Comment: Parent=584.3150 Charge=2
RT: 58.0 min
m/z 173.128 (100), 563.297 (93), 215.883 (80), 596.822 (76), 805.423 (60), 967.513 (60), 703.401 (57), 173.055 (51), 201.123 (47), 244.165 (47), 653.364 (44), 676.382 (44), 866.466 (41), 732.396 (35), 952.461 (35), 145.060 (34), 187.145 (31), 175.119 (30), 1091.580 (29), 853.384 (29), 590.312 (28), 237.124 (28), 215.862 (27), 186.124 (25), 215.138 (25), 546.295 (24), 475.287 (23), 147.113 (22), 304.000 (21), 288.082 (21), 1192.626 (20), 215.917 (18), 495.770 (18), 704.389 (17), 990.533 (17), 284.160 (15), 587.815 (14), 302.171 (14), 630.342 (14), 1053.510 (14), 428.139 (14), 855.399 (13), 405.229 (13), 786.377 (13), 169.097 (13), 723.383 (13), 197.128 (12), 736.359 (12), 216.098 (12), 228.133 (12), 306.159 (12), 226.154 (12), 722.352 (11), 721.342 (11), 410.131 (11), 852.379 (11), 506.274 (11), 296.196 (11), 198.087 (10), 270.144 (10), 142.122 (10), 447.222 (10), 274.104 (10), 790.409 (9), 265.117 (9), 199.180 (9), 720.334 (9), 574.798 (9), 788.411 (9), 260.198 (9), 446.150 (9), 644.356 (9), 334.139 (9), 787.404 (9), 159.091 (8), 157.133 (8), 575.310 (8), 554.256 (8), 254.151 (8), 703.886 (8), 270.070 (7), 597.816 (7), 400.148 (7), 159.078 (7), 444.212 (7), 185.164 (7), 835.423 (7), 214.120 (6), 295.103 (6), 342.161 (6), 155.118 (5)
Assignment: SLTYIDSGALK [99%]
Modified residues: none | Formula: C52H86N12O18 | Share of listed intensity explained: 24% | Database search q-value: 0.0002 | Source protein: Thyrotropin receptor (TSHR, Q27987) | Position in protein: 113-123 | Taxon: Bos taurus | Observed mass: 1166.615 Da
Peak labels: 147.113: y1; 173.128: a2; 198.087: int. SGA-H2O; 201.123: b2; 216.098: int. SGA; 260.198: y2; 284.160: b3-H2O; 302.171: b3; 447.222: b4-H2O; 475.287: y5; 575.310: precursor-H2O(2+); 590.312: y6; 703.401: y7; 866.466: y8; 967.513: y9

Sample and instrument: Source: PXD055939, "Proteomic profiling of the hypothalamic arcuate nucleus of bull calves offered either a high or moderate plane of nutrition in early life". Species sampled: Bos taurus. Experimental condition: material: hypothalamic arcuate nucleus. Proteins were cut into peptides with trypsin. Acquisition details: instrument Q Exactive HF, fragmentation HCD.